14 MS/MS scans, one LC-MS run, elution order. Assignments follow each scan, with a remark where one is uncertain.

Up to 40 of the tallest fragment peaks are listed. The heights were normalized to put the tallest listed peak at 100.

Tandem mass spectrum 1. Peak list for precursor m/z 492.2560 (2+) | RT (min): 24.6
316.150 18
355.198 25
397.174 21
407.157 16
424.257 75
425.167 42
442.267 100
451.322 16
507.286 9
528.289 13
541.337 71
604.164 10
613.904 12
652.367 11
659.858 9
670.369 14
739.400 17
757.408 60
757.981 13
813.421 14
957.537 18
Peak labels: no assignments
Leading candidate: no confident match

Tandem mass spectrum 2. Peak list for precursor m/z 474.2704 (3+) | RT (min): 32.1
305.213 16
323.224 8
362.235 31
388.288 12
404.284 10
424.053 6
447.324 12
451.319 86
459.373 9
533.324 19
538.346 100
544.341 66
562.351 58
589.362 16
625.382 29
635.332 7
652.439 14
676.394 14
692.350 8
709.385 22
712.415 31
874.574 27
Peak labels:
| m/z | ion |
|---|---|
| 451.319 | y1 |
| 538.346 | y2 |
| 625.382 | y3 |
| 712.415 | y4 |
| 362.235 | b1 |
| 562.351 | b3 |
| 709.385 | b4 |
| 544.341 | b3-H2O |
| 447.324 | a2 |
| 305.213 | whole tag |
Leading candidate: (+304.21)-GISM(+15.99)SSSK(+304.21)
Confidence: very high
Precursor mass error: +0.4 ppm; Bonds covered: 6 of 7; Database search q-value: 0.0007; Residues the ladder does not order: I2-S3

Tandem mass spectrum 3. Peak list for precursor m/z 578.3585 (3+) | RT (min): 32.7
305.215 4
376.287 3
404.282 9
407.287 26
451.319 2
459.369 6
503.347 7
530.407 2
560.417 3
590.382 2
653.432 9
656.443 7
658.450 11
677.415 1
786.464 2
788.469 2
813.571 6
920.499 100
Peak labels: no assignments
Leading candidate: unknown

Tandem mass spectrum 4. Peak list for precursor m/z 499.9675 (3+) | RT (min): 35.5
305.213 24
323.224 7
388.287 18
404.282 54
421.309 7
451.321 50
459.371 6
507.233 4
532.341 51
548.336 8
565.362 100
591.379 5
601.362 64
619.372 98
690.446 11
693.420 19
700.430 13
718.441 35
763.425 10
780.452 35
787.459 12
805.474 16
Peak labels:
| m/z | ion |
|---|---|
| 451.321 | y1 |
| 565.362 | y2 |
| 693.420 | y3 |
| 780.452 | y4 |
| 404.282 | b1 |
| 532.341 | b2 |
| 619.372 | b3 |
| 718.441 | b4 |
| 805.474 | b5 |
| 548.336 | y2-NH3 |
| 763.425 | y4-NH3 |
| 601.362 | b3-H2O |
| 700.430 | b4-H2O |
| 787.459 | b5-H2O |
| 591.379 | a3 |
| 690.446 | a4 |
| 305.213 | whole tag |
Leading candidate: (+304.21)-VQSVSQNK(+304.21)
Confidence: very high
Precursor mass error: -0.1 ppm; Bonds covered: 7 of 7; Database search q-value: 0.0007; Residues the ladder does not order: none

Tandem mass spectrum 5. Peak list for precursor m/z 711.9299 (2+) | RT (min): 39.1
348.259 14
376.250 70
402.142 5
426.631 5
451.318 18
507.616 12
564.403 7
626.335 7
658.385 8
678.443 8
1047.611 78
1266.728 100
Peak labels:
| m/z | ion |
|---|---|
| 451.318 | y1 |
| 564.403 | y2 |
| 678.443 | y3 |
| 1047.611 | y7 |
| 376.250 | b1 |
| 658.385 | b4 |
| 348.259 | a1 |
Leading candidate: (+304.21)-APNASNLK(+304.21)
Confidence: high
Precursor mass error: -2.5 ppm; Bonds covered: 5 of 7; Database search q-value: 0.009; Residues the ladder does not order: P2-A4

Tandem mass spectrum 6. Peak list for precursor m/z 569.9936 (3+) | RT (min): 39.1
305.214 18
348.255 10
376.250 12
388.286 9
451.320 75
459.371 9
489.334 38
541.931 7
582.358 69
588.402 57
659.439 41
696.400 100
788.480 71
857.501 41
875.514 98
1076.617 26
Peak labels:
| m/z | ion |
|---|---|
| 451.320 | y1 |
| 582.358 | y2 |
| 696.400 | y3 |
| 376.250 | b1 |
| 489.334 | b2 |
| 588.402 | b3 |
| 659.439 | b4 |
| 788.480 | b5 |
| 875.514 | b6 |
| 857.501 | b6-H2O |
| 348.255 | a1 |
| 305.214 | whole tag |
Leading candidate: (+304.21)-ALVAESHNMK(+304.21)
Confidence: very high
Precursor mass error: -2.6 ppm; Bonds covered: 9 of 9; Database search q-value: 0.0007; Residues the ladder does not order: none

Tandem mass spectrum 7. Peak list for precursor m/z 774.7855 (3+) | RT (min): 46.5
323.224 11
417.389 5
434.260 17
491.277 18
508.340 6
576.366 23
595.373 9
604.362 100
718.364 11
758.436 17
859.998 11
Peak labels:
| m/z | ion |
|---|---|
| 508.340 | y2 |
| 595.373 | y3 |
| 758.436 | y4 |
| 859.998 | y12^2 |
| 434.260 | b1 |
| 491.277 | b2 |
| 604.362 | b3 |
| 576.366 | a3 |
Leading candidate: (+304.21)-EGIPPQQQRLIYSGK(+304.21)
Confidence: high
Precursor mass error: -0.3 ppm; Bonds covered: 6 of 14; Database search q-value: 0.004; Residues the ladder does not order: P4-I11, G14-K15

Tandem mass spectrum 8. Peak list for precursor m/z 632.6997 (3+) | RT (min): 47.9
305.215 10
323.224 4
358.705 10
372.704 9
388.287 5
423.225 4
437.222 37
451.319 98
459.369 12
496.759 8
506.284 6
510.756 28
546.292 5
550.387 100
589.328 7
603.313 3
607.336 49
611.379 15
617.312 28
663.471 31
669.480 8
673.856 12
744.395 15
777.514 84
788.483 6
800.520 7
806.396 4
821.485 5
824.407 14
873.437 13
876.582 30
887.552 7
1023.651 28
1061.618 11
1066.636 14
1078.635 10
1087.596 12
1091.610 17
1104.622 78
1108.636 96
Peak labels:
| m/z | ion |
|---|---|
| 451.319 | y1 |
| 550.387 | y2 |
| 663.471 | y3 |
| 777.514 | y4 |
| 876.582 | y5 |
| 1023.651 | y6 |
| 506.284 | b2 |
| 607.336 | b3 |
| 744.395 | b4 |
| 372.704 | b4^2 |
| 873.437 | b5 |
| 437.222 | b5^2 |
| 510.756 | b6^2 |
| 617.312 | b8^2 |
| 673.856 | b9^2 |
| 589.328 | b3-H2O |
| 305.215 | whole tag |
Leading candidate: (+304.21)-SNTHEFVNLVK(+304.21)
Confidence: very high
Precursor mass error: +0.6 ppm; Bonds covered: 9 of 10; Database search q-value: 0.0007; Residues the ladder does not order: S1-N2

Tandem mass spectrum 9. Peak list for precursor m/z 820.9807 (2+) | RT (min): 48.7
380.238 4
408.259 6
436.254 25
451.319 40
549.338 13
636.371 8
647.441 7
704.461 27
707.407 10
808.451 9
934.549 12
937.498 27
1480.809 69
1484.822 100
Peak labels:
| m/z | ion |
|---|---|
| 451.319 | y1 |
| 647.441 | y3 |
| 704.461 | y4 |
| 934.549 | y6 |
| 436.254 | b1 |
| 549.338 | b2 |
| 636.371 | b3 |
| 707.407 | b4 |
| 808.451 | b5 |
| 937.498 | b6 |
| 408.259 | a1 |
Leading candidate: (+304.21)-MISATEGPVK(+304.21)
Confidence: very high
Precursor mass error: +0.3 ppm; Bonds covered: 8 of 9; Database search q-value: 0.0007; Residues the ladder does not order: P8-V9

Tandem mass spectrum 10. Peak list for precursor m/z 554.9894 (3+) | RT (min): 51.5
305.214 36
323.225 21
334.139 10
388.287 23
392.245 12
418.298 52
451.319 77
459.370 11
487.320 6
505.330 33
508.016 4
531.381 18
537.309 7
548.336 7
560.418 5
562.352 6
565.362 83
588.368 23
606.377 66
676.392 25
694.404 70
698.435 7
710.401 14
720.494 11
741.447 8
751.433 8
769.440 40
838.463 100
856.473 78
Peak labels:
| m/z | ion |
|---|---|
| 451.319 | y1 |
| 565.362 | y2 |
| 694.404 | y3 |
| 392.245 | b1 |
| 505.330 | b2 |
| 606.377 | b3 |
| 769.440 | b4 |
| 856.473 | b5 |
| 548.336 | y2-NH3 |
| 676.392 | y3-H2O |
| 487.320 | b2-H2O |
| 588.368 | b3-H2O |
| 751.433 | b4-H2O |
| 838.463 | b5-H2O |
| 741.447 | a4 |
| 305.214 | whole tag |
Leading candidate: (+304.21)-SITYSLENK(+304.21)
Confidence: very high
Precursor mass error: -1.3 ppm; Bonds covered: 8 of 8; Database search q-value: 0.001; Residues the ladder does not order: none

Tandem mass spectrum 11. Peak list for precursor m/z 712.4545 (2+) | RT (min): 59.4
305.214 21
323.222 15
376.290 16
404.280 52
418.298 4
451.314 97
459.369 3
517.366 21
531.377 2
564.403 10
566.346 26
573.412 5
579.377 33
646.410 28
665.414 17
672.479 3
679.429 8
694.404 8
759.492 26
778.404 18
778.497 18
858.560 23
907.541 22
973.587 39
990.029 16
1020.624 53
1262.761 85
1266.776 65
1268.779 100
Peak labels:
| m/z | ion |
|---|---|
| 566.346 | y2 |
| 665.414 | y3 |
| 778.497 | y4 |
| 907.541 | y5 |
| 1020.624 | y6 |
| 404.280 | b1 |
| 517.366 | b2 |
| 646.410 | b3 |
| 759.492 | b4 |
| 858.560 | b5 |
| 973.587 | b6 |
| 376.290 | a1 |
| 305.214 | whole tag |
Leading candidate: (+304.21)-VIELVDK(+304.21)
Confidence: very high
Precursor mass error: +0.1 ppm; Bonds covered: 6 of 6; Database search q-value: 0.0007; Residues the ladder does not order: none

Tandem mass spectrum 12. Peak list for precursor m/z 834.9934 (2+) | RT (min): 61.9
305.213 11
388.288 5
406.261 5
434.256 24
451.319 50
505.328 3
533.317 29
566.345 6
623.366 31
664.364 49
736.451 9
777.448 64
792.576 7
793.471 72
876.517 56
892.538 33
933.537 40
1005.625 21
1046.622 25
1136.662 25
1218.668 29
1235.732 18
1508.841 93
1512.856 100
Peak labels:
| m/z | ion |
|---|---|
| 451.319 | y1 |
| 566.345 | y2 |
| 623.366 | y3 |
| 736.451 | y4 |
| 793.471 | y5 |
| 892.538 | y6 |
| 1005.625 | y7 |
| 1136.662 | y8 |
| 1235.732 | y9 |
| 434.256 | b1 |
| 664.364 | b3 |
| 777.448 | b4 |
| 876.517 | b5 |
| 933.537 | b6 |
| 1046.622 | b7 |
| 1218.668 | b9 |
| 406.261 | a1 |
| 505.328 | a2 |
| 305.213 | whole tag |
Leading candidate: (+304.21)-EVMLVGIGDK(+304.21)
Confidence: very high
Precursor mass error: -3.3 ppm; Bonds covered: 9 of 9; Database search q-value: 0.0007; Residues the ladder does not order: none

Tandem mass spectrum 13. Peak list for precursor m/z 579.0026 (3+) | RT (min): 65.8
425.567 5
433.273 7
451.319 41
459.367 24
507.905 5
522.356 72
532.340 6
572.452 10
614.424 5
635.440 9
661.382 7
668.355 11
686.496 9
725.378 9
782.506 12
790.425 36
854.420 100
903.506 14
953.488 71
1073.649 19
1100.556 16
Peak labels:
| m/z | ion |
|---|---|
| 451.319 | y1 |
| 522.356 | y2 |
| 635.440 | y3 |
| 782.506 | y4 |
| 668.355 | b3 |
| 725.378 | b4 |
| 854.420 | b5 |
| 953.488 | b6 |
| 1100.556 | b7 |
Leading candidate: (+304.21)-SEFGEVFLAK(+304.21)
Confidence: very high
Precursor mass error: +0.6 ppm; Bonds covered: 7 of 9; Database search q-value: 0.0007; Residues the ladder does not order: S1-F3

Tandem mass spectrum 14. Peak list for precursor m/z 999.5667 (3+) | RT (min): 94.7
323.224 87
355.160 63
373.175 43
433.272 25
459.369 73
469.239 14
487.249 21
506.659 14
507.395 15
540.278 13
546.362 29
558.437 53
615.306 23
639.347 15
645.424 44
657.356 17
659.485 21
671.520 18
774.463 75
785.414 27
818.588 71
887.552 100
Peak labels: no assignments
Leading candidate: unassigned

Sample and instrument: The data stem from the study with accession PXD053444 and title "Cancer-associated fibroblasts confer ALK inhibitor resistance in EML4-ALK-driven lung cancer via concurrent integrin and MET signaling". The origin of the sample is Homo sapiens. Sample details: run type: fraction series; extract: whole proteome (no phospho-enrichment); tmt channels: vehicle (DMSO) or ALK inhibitor (AL1), monoculture or coculture with fibroblasts, 4 replicates each; fraction: 17. Digestion was done with trypsin. MS used: Q Exactive.